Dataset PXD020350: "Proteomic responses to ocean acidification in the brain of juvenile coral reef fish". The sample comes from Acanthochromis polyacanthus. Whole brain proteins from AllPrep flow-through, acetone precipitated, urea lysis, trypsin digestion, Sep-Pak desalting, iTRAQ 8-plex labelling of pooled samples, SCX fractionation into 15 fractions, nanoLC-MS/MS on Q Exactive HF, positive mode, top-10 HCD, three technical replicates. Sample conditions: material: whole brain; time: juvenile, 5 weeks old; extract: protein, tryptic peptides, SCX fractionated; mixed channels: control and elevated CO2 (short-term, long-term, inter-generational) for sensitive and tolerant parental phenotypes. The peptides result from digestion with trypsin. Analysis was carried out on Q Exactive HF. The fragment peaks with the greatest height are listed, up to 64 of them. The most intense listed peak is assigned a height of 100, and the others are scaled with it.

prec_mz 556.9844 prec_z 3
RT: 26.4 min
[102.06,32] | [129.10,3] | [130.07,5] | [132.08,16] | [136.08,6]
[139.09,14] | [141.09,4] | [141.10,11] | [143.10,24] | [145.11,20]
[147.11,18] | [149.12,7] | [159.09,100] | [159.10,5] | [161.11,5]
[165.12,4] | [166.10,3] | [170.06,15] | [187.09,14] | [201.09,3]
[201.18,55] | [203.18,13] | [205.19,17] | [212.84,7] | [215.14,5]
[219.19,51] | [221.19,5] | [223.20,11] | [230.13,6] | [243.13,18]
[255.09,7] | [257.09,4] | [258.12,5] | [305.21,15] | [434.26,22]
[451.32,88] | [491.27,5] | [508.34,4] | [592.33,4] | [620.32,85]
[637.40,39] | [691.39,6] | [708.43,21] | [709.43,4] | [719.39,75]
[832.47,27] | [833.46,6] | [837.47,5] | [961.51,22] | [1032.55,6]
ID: (+304.21)-EGEVLEAWK(+304.21), firm
Formula: C62[13C]14H121N17[15N]2O22 | Calculated mass: 1667.9344 Da | Mass error: -1.8 ppm | Intensity explained: 62% | Bonds covered: 8 of 8 | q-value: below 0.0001 | Protein match: Spectrin beta chain (A0A3Q1EEU2) | Residues the ladder does not order: none
Assignments:
102.06 Imm-E
159.09 Imm-W
201.09 int EA
215.14 int LE-CO
230.13 int AW-CO
243.13 int LE
258.12 int AW
305.21 whole tag
434.26 b1
451.32 y1
491.27 b2
592.33 a3
620.32 b3
637.40 y2
691.39 a4
708.43 y3
719.39 b4
832.47 b5
837.47 y4
961.51 b6
1032.55 b7